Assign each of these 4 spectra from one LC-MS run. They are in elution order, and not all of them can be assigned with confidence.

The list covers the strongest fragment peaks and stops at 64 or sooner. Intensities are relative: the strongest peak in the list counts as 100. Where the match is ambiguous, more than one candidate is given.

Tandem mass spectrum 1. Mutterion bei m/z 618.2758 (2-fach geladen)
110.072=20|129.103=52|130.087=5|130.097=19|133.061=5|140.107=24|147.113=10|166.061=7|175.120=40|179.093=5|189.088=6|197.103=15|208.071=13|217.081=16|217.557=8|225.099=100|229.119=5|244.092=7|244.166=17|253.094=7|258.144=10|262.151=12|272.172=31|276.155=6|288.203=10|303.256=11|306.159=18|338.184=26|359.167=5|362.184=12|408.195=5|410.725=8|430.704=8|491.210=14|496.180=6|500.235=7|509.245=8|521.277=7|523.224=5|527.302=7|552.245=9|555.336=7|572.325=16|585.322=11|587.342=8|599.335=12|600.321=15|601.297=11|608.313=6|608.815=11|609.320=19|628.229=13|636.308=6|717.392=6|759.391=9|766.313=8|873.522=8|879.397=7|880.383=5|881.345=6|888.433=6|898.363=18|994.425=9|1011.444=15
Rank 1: SHLGNVHDQDN (leaning, 75%)
Peak assignments: 110.072 H immonium | 133.061 y1 | 197.103 a2 | 225.099 b2 | 338.184 b3 | 408.195 internal GNVH | 430.704 b8^2 | 496.180 internal HDQD | 509.245 b5 | 552.245 b10^2 | 608.313 b6 | 628.229 y5 | 881.345 y8-NH3 | 898.363 y8 | 994.425 y9-NH3 | 1011.444 y9

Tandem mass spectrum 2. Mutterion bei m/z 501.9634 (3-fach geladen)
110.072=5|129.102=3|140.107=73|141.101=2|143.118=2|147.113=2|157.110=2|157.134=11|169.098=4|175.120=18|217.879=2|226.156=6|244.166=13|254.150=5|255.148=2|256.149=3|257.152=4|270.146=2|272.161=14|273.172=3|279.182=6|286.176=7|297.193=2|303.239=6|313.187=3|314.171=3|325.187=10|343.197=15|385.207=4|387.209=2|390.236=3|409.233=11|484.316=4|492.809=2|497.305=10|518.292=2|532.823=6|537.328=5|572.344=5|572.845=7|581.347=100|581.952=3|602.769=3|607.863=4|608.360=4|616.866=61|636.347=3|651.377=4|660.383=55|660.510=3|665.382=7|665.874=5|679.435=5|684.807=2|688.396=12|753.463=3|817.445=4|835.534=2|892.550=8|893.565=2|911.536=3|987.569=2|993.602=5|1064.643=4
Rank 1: none found

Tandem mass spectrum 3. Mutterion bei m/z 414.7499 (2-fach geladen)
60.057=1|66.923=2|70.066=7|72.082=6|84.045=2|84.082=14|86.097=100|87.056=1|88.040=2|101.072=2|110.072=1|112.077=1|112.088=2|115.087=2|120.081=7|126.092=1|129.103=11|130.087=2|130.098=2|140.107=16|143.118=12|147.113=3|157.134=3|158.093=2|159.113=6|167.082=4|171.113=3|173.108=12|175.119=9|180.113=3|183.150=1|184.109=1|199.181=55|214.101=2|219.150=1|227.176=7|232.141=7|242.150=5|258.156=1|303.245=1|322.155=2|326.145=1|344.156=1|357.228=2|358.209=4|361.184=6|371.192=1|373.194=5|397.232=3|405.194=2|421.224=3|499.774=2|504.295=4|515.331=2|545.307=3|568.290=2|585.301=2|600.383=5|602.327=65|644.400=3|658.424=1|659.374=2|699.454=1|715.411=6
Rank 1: no confident match

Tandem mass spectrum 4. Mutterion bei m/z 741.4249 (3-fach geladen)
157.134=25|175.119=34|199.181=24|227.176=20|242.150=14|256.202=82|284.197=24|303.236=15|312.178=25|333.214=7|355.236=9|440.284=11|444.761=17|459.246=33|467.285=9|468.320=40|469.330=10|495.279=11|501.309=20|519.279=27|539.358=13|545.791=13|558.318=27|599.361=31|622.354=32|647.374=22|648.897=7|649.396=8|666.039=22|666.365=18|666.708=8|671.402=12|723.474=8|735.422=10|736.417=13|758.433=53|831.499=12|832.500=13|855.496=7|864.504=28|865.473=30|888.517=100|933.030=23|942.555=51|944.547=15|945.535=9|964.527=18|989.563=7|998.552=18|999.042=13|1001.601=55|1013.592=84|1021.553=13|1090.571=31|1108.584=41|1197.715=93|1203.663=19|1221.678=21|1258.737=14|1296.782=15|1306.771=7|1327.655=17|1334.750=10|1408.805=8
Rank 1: none found

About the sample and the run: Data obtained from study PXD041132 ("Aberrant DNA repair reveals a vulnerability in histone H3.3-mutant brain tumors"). Taxon: Homo sapiens. The sample: strain: U2OS; material: cells (histone gel bands from total extract). Protease: trypsin. The measurements used Q Exactive HF as the mass spectrometer and HCD for fragmentation.